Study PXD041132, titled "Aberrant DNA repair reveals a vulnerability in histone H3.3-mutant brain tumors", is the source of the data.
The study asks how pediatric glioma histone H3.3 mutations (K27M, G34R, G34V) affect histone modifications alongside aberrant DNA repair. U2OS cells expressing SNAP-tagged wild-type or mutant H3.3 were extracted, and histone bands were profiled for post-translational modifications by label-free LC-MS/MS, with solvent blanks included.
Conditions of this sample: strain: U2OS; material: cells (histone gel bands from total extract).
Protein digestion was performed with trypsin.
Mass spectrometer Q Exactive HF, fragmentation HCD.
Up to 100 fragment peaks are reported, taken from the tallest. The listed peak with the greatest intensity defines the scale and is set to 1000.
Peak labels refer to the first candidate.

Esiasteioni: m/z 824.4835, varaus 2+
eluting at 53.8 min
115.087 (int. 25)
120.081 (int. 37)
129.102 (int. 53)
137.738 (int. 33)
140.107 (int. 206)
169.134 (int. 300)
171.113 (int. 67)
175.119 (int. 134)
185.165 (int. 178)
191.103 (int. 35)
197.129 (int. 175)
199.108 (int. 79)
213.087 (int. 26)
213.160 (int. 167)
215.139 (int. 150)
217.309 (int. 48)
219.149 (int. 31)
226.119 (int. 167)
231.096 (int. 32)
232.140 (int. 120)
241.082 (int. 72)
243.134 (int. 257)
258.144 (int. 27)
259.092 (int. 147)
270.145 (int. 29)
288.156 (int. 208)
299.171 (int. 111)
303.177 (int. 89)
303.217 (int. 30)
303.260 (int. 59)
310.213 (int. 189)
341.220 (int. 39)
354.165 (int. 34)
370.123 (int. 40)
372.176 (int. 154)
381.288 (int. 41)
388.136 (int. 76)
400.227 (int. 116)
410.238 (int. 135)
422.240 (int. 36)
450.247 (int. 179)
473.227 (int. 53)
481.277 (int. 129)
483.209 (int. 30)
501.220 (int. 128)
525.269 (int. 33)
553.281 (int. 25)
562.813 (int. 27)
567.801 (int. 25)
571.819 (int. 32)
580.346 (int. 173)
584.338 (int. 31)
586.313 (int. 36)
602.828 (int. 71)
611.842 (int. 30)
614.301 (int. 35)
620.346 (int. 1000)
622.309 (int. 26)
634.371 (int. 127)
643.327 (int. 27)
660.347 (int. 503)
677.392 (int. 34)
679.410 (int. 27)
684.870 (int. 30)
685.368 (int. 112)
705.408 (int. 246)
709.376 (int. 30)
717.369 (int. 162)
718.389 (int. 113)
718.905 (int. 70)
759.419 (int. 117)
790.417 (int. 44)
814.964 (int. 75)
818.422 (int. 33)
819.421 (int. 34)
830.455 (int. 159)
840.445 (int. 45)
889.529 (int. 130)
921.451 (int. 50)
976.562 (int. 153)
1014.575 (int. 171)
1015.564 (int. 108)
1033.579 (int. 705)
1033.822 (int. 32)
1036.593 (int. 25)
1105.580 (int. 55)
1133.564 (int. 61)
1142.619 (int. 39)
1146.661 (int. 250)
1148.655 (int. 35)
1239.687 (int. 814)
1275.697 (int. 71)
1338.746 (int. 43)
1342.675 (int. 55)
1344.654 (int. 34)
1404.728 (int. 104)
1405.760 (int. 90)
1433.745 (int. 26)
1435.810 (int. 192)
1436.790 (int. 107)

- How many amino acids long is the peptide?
  Length: 14 residues.

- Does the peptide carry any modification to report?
  Yes. To be listed: propionylation on K7.

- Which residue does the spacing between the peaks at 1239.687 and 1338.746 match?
  The match is valine (V): gap 99.059, residue mass 99.068.

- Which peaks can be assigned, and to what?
  175.119 (y1), 185.165 (a2), 213.160 (b2), 303.177 (y2), 310.213 (b3), 400.227 (y3), 410.238 (internal PQK(prop)), 422.240 (internal PVPQ), 481.277 (internal PQK(prop)A), 571.819 (y9++), 580.346 (internal PQK(prop)AV), 620.346 (y10++), 643.327 (y5-NH3), 660.347 (y5), 759.419 (y6), 830.455 (y7), 1014.575 (y8), 1239.687 (y10), 1338.746 (y11), 1435.810 (y12)

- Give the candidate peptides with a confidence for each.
  VLPVPQK(prop)AVPYPQR
Assignment confidence: 90%
Not ruled out: none

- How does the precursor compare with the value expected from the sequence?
  Theoretical m/z 824.4827; mass error +1.0 ppm.

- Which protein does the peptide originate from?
  Beta-casein (CSN2, P02666, Bos taurus), residues 185 to 198.